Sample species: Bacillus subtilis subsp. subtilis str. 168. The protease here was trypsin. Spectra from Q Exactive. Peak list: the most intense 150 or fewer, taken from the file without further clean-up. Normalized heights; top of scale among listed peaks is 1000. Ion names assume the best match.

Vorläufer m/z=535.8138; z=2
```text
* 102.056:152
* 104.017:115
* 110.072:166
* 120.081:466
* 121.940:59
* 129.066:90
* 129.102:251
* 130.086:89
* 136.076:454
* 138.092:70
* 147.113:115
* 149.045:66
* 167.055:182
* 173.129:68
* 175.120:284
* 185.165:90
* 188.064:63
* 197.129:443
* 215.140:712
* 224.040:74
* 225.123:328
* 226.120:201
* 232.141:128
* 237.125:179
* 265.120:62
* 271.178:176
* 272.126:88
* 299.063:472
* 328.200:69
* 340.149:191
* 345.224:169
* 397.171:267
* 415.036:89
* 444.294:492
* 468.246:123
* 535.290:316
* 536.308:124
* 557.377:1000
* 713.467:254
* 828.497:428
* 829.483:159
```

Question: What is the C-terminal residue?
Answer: That is arginine (R).

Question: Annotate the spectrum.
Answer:
  102.056 a1
  175.120 y1
  215.140 a2
  225.123 b2-H2O
  232.141 y2
  272.126 int(DGV)
  328.200 y3-NH3
  340.149 b3-H2O
  345.224 y3
  397.171 b4-H2O
  444.294 y4
  557.377 y5
  713.467 y7
  828.497 y8

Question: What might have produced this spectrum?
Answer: {"ELDGVIVIGR": "99%"}

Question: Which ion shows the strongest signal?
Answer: Peak m/z 557.377 -> y5: the last 5 residues (IVIGR), charge 1+.

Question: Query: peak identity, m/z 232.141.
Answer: For m/z 232.141, the assignment is y2: the last 2 residues (GR), charge 1+.